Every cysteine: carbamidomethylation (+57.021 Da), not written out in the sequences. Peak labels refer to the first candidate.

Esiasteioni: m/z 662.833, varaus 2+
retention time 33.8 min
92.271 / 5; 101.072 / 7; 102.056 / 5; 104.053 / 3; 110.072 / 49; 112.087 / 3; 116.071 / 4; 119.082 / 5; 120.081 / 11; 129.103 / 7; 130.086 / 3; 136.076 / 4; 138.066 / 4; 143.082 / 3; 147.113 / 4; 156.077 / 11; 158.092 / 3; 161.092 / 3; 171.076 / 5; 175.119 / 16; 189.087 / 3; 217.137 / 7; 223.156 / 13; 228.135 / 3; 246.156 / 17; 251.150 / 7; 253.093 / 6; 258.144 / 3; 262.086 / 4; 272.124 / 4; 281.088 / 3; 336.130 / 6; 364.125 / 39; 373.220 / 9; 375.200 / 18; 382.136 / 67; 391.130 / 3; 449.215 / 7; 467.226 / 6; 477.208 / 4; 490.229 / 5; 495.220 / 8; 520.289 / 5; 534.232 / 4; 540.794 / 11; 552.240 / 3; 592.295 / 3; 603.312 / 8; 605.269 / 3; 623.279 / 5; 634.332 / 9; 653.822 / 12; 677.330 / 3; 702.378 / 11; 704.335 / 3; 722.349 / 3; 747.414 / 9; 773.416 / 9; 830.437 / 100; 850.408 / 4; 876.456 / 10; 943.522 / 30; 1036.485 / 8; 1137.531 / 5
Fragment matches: a1 (102.056); Imm-H (110.072); Imm-R-NH3 (112.087); y1-NH3 (158.092); y1 (175.119); internal-HI-CO (223.156); internal-GAV (228.135); y2 (246.156); internal-HI (251.150); internal-DH (253.093); b3-H2O (364.125); y3 (375.200); b3 (382.136); a4 (467.226); b4-H2O (477.208); y4 (490.229); b4 (495.220); b5-H2O (534.232); y10++ (540.794); b5 (552.240); y5 (603.312); b6-H2O (605.269); b6 (623.279); precursor-H2O++ (653.822); y6 (702.378); b7-H2O (704.335); b7 (722.349); y7 (773.416); y8 (830.437); y9 (943.522)
Proposed peptide: EDHIGAVLDEAR - 0.99
Mods: none | Monoisotopic mass: 1323.6419 Da | Matched intensity: 73% | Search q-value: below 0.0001 | Neutral mass: 1323.651 Da

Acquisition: Digest: trypsin. Dissociation method: HCD.